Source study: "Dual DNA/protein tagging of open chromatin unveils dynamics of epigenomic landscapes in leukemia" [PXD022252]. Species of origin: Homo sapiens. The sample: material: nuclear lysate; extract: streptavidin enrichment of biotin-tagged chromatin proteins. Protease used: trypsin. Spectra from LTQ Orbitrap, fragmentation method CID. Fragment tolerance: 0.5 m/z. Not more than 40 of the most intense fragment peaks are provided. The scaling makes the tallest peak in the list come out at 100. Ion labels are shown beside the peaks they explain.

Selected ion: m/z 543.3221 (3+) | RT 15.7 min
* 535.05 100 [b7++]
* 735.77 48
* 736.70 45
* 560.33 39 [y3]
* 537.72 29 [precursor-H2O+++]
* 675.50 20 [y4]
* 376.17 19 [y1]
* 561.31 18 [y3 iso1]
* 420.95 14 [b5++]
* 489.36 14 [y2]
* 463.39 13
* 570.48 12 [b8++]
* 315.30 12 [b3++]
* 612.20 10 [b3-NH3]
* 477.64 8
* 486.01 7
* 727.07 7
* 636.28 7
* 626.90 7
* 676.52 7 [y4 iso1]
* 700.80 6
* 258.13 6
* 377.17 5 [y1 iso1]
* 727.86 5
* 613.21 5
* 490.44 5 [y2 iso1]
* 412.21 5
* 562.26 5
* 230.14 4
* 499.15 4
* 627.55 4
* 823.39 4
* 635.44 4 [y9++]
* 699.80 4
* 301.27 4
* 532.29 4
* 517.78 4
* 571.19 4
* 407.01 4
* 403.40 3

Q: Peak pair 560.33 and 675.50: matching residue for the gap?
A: The gap is 115.17, which matches aspartate (D), residue mass 115.03.

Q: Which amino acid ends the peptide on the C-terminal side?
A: Residue: lysine (K).

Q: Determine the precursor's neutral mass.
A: That works out to 1626.944 Da: (m/z − 1.00728) × 3.

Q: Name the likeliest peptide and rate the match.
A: [TMT6plex]-ERNPNIDALK[TMT6plex] (confident, 99%)

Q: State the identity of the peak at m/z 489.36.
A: The peak at m/z 489.36 is the ion y2, which here means the last 2 residues (LK), charge 1+.